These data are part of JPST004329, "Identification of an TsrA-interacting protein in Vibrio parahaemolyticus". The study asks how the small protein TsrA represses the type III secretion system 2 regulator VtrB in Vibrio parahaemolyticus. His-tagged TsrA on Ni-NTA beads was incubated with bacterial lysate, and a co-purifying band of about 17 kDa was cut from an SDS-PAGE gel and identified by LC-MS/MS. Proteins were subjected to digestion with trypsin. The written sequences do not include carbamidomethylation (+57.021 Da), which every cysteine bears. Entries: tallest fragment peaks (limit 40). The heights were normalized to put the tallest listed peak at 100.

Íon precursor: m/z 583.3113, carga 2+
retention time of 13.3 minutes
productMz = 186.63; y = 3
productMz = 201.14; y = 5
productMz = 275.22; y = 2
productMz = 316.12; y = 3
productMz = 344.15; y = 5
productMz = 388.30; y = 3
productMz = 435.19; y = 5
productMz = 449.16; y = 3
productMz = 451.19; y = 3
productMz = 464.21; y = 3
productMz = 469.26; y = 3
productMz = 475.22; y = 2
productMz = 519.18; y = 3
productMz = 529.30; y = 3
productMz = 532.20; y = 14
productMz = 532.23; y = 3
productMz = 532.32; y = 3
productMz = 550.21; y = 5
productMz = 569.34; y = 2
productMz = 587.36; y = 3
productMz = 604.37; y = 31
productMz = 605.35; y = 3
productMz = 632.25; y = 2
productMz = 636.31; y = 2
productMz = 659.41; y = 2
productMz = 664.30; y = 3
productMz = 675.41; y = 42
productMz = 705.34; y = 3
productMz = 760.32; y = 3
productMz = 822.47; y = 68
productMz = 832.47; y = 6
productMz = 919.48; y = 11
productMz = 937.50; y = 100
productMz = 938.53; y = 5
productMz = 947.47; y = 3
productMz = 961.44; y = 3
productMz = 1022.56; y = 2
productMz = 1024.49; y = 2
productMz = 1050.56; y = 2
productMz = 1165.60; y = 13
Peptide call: DIDFASELKK
Conf.: almost certain, 99%
Lower-ranked matches: none found
Formula: C52H84N12O18
Precursor mass error: +4.6 ppm
Backbone bonds with an ion: 5 of 9
What each peak is: y(8) = 937.50, y(7) = 822.47, y(6) = 675.41, y(5) = 604.37, y(8)-H2O = 919.48, y(8) 2+ = 469.26, b(7)-H2O = 760.32, y(9) = 1050.56